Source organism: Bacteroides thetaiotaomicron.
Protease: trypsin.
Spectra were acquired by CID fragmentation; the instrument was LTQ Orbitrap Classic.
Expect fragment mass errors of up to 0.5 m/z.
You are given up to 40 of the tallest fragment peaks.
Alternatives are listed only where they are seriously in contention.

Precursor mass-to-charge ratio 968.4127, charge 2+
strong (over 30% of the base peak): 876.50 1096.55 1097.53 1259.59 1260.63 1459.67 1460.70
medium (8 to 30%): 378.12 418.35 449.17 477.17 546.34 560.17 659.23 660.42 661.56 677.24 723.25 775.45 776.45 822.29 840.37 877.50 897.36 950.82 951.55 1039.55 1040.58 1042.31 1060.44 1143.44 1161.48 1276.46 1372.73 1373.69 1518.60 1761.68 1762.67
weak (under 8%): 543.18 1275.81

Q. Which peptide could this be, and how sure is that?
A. {"DM[Oxidation]DVSIYGYTDNQGWR": 0.99}

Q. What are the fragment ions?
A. 378.12 (b3) | 418.35 (y3) | 449.17 (a4) | 477.17 (b4) | 546.34 (y4) | 659.23 (b6-H2O) | 660.42 (y5) | 661.56 (y5 iso1) | 677.24 (b6) | 775.45 (y6) | 776.45 (y6 iso1) | 822.29 (b7-H2O) | 840.37 (b7) | 876.50 (y7) | 877.50 (y7 iso1) | 897.36 (b8) | 1039.55 (y8) | 1040.58 (y8 iso1) | 1060.44 (b9) | 1096.55 (y9) | 1097.53 (y9 iso1) | 1143.44 (b10-H2O) | 1161.48 (b10) | 1259.59 (y10) | 1260.63 (y10 iso1) | 1276.46 (b11) | 1372.73 (y11) | 1373.69 (y11 iso1) | 1459.67 (y12) | 1460.70 (y12 iso1) | 1518.60 (b13) | 1761.68 (b15) | 1762.67 (b15 iso1)

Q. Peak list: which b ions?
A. b3, b4, b6, b7, b8, b9, b10, b11, b13 and b15.

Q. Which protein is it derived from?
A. OmpA family protein (DW011_15625, A0A415LZ68), residues 169 to 184 (shared; other genes: 3).

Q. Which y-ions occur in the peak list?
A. y3, y4, y5, y6, y7, y8, y9, y10, y11 and y12.